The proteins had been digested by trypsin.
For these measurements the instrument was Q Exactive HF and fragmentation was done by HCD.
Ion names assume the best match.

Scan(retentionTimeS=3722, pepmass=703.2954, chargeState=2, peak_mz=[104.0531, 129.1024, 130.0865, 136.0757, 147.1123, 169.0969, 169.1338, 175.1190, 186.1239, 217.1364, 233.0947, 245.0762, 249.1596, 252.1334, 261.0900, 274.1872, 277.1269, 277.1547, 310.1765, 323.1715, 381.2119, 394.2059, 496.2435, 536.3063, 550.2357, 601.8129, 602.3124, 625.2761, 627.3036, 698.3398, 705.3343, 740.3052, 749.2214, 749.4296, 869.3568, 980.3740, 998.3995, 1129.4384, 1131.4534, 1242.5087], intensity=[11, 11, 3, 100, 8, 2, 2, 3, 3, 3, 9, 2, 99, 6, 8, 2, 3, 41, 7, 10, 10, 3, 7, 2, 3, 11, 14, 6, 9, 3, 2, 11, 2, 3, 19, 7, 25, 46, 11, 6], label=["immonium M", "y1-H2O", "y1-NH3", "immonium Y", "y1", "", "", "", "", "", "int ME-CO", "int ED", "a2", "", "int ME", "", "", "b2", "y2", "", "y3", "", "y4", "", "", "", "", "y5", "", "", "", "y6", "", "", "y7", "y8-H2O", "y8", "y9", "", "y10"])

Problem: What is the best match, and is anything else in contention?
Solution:
1) YLMEEDEDAYK (confidence 0.99)

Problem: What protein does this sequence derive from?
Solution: Large ribosomal subunit protein uL18 (RPL5, P46777), residues 210 to 220.

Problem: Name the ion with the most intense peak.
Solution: The peak at m/z 136.0757 is immonium Y: the immonium ion of tyrosine.